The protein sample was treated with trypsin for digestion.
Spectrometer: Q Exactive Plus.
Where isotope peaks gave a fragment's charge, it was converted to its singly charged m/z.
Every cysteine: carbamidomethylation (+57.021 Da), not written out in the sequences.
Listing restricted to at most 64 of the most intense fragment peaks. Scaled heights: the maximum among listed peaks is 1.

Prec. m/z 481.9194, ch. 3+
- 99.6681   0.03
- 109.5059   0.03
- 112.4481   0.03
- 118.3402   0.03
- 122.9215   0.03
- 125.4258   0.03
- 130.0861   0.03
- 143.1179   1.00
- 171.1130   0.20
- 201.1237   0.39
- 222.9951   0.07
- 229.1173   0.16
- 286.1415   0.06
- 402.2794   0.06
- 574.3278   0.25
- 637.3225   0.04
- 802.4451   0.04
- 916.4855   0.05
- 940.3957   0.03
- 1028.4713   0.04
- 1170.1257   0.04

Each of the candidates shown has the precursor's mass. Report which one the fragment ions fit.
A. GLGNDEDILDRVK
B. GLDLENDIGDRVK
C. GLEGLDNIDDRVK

Answer: B

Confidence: secure, 99%
Explained peaks:
a2+: 143.1179
int(LD-CO): 201.1237
y5+: 574.3278
b2+: 171.1130
int(LD): 229.1173
y3+: 402.2794
b3+: 286.1415
y8+: 916.4855
y11++: 637.3225
y7+: 802.4451
y1-NH3+: 130.0861